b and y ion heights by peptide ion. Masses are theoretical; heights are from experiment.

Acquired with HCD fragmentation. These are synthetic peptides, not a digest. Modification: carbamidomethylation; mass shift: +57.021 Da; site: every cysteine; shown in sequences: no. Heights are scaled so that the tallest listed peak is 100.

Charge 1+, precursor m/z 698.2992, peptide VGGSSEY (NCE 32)
157.097|74 <b2>,
182.081|72 <y1>,
214.119|100 <b3>,
301.151|81 <b4>,
311.124|55 <y2>,
398.156|49 <y3>,
517.225|62 <b6>,
599.231|38 <y6>

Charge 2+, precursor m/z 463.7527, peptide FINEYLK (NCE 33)
147.113|27 <y1>,
260.197|31 <y2>,
261.160|11 <b2>,
375.203|3 <b3>,
423.260|33 <y3>,
504.245|2 <b4>,
552.303|13 <y4>,
666.346|100 <y5>,
779.430|31 <y6>

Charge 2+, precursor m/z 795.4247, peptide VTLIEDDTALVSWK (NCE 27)
147.113|4 <y1>,
201.123|16 <b2>,
314.207|21 <b3>,
333.192|6 <y2>,
420.224|32 <y3>,
427.292|9 <b4>,
519.293|13 <y4>,
556.334|3 <b5>,
632.377|8 <y5>,
638.825|6 <y11^2>,
695.367|5 <y12^2>,
703.414|7 <y6>,
745.891|2 <y13^2>,
804.461|9 <y7>,
919.488|12 <y8>,
958.473|3 <b9>,
1034.515|39 <y9>,
1071.557|4 <b10>,
1163.558|100 <y10>,
1170.625|1 <b11>,
1276.642|47 <y11>,
1389.726|19 <y12>,
1490.774|2 <y13>

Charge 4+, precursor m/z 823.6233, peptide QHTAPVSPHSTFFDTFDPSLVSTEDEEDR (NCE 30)
175.119|13 <y1>,
266.125|11 <b2>,
290.146|7 <y2>,
332.133|3 <y5^2>,
367.172|4 <b3>,
419.188|5 <y3>,
438.210|4 <b4>,
447.178|1 <y7^2>,
548.231|14 <y4>,
634.331|2 <b6>,
639.292|1 <b17^3>,
645.815|3 <b12^2>,
663.258|17 <y5>,
688.812|11 <y12^2>,
719.349|6 <b13^2>,
721.363|1 <b7>,
776.863|9 <b14^2>,
792.301|22 <y6>,
800.382|1 <b22^3>,
819.860|3 <y14^2>,
827.386|9 <b15^2>,
893.348|32 <y7>,
900.921|5 <b16^2>,
955.474|1 <b9>,
958.434|24 <b17^2>,
980.380|100 <y8>,
1050.477|7 <b19^2>,
1079.449|46 <y9>,
1107.019|2 <b20^2>,
1192.533|7 <y10>,
1279.565|5 <y11>,
1376.618|7 <y12>

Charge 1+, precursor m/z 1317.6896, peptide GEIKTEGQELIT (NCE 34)
187.071|43 <b2>,
300.155|53 <b3>,
428.250|23 <b4>,
529.298|100 <b5>,
658.341|84 <b6>,
715.362|28 <b7>,
843.421|34 <b8>,
972.463|56 <b9>,
1018.542|11 <y9>,
1085.547|59 <b10>,
1131.626|9 <y10>,
1198.631|47 <b11>

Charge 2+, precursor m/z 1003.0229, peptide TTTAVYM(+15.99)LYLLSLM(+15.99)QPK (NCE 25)
147.113|1 <y1>,
203.103|5 <b2>,
244.166|32 <y2>,
304.150|4 <b3>,
372.224|12 <y3>,
375.187|36 <b4>,
474.256|26 <b5>,
519.260|23 <y4>,
632.344|26 <y5>,
637.319|8 <b6>,
719.376|100 <y6>,
784.355|11 <b7>,
815.933|1 <y13^2>,
832.460|60 <y7>,
851.451|2 <y14^2>,
897.439|16 <b8>,
901.975|6 <y15^2>,
945.544|61 <y8>,
1060.502|15 <b9>,
1108.607|78 <y9>,
1173.586|14 <b10>,
1221.691|47 <y10>,
1286.670|13 <b11>,
1368.727|44 <y11>,
1373.702|2 <b12>,
1531.790|91 <y12>,
1630.858|19 <y13>,
1633.822|2 <b14>,
1701.895|5 <y14>,
1761.880|1 <b15>,
1802.943|3 <y15>

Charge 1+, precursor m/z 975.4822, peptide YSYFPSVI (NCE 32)
132.102|3 <y1>,
231.170|36 <y2>,
251.103|41 <b2>,
318.202|10 <y3>,
414.166|27 <b3>,
415.255|100 <y4>,
561.234|5 <b4>,
562.324|20 <y5>

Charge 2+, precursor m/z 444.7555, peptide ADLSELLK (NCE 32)
147.113|37 <y1>,
187.071|49 <b2>,
260.197|43 <y2>,
300.155|4 <b3>,
351.723|4 <y6^2>,
373.281|25 <y3>,
502.324|21 <y4>,
589.356|100 <y5>,
629.314|2 <b6>,
702.440|85 <y6>,
817.467|43 <y7>

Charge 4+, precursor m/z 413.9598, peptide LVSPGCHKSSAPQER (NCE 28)
175.119|11 <y1>,
213.160|28 <b2>,
265.140|65 <y4^2>,
300.192|6 <b3>,
300.659|2 <y5^2>,
304.162|15 <y2>,
419.532|5 <y11^3>,
432.220|28 <y3>,
451.738|8 <y8^2>,
451.882|100 <y12^3>,
480.893|74 <y13^3>,
520.268|14 <y9^2>,
529.273|76 <y4>,
562.779|2 <b11^2>,
600.283|14 <y10^2>,
628.794|45 <y11^2>,
677.320|54 <y12^2>,
687.342|14 <y6>,
720.836|11 <y13^2>,
774.374|24 <y7>,
902.469|5 <y8>,
1039.528|1 <y9>

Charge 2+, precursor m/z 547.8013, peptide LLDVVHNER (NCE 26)
175.119|8 <y1>,
227.175|33 <b2>,
278.135|4 <y4^2>,
304.162|4 <y2>,
327.670|8 <y5^2>,
342.202|53 <b3>,
377.204|18 <y6^2>,
418.204|21 <y3>,
434.717|83 <y7^2>,
441.271|23 <b4>,
491.259|61 <y8^2>,
540.339|8 <b5>,
555.263|84 <y4>,
654.332|69 <y5>,
677.398|8 <b6>,
753.400|25 <y6>,
791.441|2 <b7>,
868.427|100 <y7>,
920.484|3 <b8>,
981.511|7 <y8>

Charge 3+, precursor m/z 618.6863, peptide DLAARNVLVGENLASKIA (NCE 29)
203.139|24 <y2>,
229.118|33 <b2>,
300.155|11 <b3>,
301.697|2 <y6^2>,
321.172|4 <b6^2>,
331.234|15 <y3>,
358.719|4 <y7^2>,
370.706|59 <b7^2>,
418.266|29 <y4>,
427.248|41 <b8^2>,
451.751|1 <y9^2>,
476.782|19 <b9^2>,
489.303|67 <y5>,
501.285|4 <y10^2>,
505.293|9 <b10^2>,
527.294|4 <b5>,
569.814|10 <b11^2>,
602.387|17 <y6>,
626.836|18 <b12^2>,
641.337|21 <b6>,
683.378|50 <b13^2>,
716.430|20 <y7>,
718.896|9 <b14^2>,
740.405|87 <b7>,
762.412|7 <b15^2>,
777.952|8 <y15^2>,
813.470|36 <y16^2>,
826.460|6 <b16^2>,
845.473|8 <y8>,
853.489|100 <b8>,
883.002|18 <b17^2>,
902.494|41 <y9>,
952.557|62 <b9>,
1001.563|19 <y10>,
1009.579|11 <b10>,
1114.647|2 <y11>,
1138.621|13 <b11>,
1252.664|9 <b12>,
1365.749|2 <b13>,
1436.786|1 <b14>

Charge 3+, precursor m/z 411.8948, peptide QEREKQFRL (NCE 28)
132.102|5 <y1>,
218.139|1 <y3^2>,
258.108|2 <b2>,
282.169|5 <y4^2>,
288.203|11 <y2>,
336.177|14 <b5^2>,
346.216|9 <y5^2>,
414.210|2 <b3>,
435.271|100 <y3>,
473.741|1 <b7^2>,
488.788|28 <y7^2>,
543.252|17 <b4>,
551.791|3 <b8^2>,
553.309|44 <y8^2>,
563.330|65 <y4>,
671.347|11 <b5>,
691.425|3 <y5>